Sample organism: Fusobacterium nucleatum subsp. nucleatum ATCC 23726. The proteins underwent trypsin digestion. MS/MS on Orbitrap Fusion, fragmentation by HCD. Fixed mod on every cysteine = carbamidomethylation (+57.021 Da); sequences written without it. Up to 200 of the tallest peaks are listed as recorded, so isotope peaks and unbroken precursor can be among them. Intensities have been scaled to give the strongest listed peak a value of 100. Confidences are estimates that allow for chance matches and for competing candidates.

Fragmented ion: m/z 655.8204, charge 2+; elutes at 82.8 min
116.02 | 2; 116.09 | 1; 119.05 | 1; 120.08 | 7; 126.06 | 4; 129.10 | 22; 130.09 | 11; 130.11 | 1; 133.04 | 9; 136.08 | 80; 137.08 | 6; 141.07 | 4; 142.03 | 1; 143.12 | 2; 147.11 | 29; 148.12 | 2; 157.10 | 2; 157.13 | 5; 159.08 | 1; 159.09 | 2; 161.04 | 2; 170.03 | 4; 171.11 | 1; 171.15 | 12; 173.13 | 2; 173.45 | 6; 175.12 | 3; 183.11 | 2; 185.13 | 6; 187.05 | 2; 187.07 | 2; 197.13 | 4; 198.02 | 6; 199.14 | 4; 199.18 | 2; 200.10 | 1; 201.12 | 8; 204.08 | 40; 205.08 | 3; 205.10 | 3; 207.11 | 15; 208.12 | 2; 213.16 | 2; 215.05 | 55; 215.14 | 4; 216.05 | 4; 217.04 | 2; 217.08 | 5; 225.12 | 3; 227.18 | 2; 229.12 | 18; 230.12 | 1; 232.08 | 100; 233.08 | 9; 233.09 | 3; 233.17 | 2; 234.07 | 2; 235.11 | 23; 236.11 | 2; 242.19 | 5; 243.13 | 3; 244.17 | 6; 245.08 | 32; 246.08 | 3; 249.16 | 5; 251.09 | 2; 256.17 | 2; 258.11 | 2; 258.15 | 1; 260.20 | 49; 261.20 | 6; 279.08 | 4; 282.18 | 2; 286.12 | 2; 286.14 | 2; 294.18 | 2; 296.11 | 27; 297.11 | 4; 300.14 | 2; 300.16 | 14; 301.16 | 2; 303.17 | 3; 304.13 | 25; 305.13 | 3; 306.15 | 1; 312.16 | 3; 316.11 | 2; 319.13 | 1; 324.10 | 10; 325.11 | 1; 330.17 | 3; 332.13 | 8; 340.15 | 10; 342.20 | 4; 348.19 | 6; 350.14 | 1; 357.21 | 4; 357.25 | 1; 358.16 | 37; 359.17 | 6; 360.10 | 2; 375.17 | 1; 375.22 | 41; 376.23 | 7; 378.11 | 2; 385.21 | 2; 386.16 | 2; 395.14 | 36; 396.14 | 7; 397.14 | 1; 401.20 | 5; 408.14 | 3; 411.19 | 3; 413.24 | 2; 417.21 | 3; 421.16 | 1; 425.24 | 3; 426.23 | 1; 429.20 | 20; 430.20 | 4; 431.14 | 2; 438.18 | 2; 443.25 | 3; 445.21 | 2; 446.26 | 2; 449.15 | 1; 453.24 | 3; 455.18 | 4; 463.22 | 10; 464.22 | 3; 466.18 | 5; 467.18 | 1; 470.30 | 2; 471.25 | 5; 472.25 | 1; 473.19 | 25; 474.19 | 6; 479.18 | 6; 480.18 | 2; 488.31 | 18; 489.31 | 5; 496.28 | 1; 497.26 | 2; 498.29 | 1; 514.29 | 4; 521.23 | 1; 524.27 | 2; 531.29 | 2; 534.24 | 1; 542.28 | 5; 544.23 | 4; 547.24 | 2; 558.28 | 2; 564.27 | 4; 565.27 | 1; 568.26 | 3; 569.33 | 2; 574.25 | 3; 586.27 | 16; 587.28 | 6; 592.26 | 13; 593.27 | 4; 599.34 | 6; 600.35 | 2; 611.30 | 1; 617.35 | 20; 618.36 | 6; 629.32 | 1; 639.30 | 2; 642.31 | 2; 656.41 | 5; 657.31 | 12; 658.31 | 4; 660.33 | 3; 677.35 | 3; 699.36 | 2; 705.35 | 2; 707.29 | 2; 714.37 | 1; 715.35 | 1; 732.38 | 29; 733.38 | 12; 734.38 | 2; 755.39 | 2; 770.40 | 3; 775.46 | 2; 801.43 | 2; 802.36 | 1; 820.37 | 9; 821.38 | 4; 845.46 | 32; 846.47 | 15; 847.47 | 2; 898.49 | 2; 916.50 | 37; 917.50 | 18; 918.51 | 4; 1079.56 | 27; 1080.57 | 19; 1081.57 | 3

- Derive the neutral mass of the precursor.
  The expression (m/z − 1.00728) × 2 evaluates to 1309.626 Da.

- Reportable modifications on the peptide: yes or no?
  No reportable modification.

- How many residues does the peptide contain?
  11 residues.

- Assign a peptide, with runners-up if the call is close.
  ACYALDEIDLK [confident, 99%]

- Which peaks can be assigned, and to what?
  232.08	b2
136.08	imm Y
260.20	y2
375.22	y3
204.08	a2
358.16	int. LDE
916.50	y8
395.14	b3
845.46	y7
245.08	int. DE
732.38	y6
147.11	y1
296.11	int. CY-CO
1079.56	y9
473.19	int. DEID
235.11	int. YA
129.10	y1-H2O
617.35	y5
429.20	int. ALDE
1080.57	y9 isotope
488.31	y4
229.12	int. LD
917.50	y8 isotope
207.11	int. YA-CO
846.47	y7 isotope
300.16	int. ALD
733.38	y6 isotope
130.09	y1-NH3
463.22	int. YALD
340.15	int. LDE-H2O
324.10	int. CY
233.08	b2 isotope
133.04	imm C(cam)
201.12	int. LD-CO
376.23	y3 isotope
396.14	b3 isotope
348.19	int. YAL
185.13	int. AL
359.17	int. LDE isotope
618.36	y5 isotope
474.19	int. DEID isotope
599.34	y5-H2O
137.08	imm Y isotope
261.20	y2 isotope
471.25	int. LDEI
466.18	b4
489.31	y4 isotope
157.13	int. AL-CO
217.08	int. DE-CO
242.19	y2-H2O
297.11	int. CY-CO isotope
215.14	int. EI-CO
357.21	y3-H2O
918.51	y8 2nd isotope
342.20	int. IDL
430.20	int. ALDE isotope
1081.57	y9 2nd isotope
225.12	int. EI-H2O
205.08	a2 isotope
246.08	int. DE isotope
243.13	int. EI
464.22	int. YALD isotope
438.18	a4
236.11	int. YA isotope
600.35	y5-H2O isotope
301.16	int. ALD isotope
470.30	y4-H2O
208.12	int. YA-CO isotope
847.47	y7 2nd isotope
734.38	y6 2nd isotope
898.49	y8-H2O
148.12	y1 isotope
472.25	int. LDEI isotope
130.11	y1-H2O isotope
325.11	int. CY isotope
714.37	y6-H2O
715.35	y6-NH3
230.12	int. LD isotope
467.18	b4 isotope

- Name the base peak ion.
  For m/z 232.08, the assignment is b2: the first 2 residues (AC), charge 1+.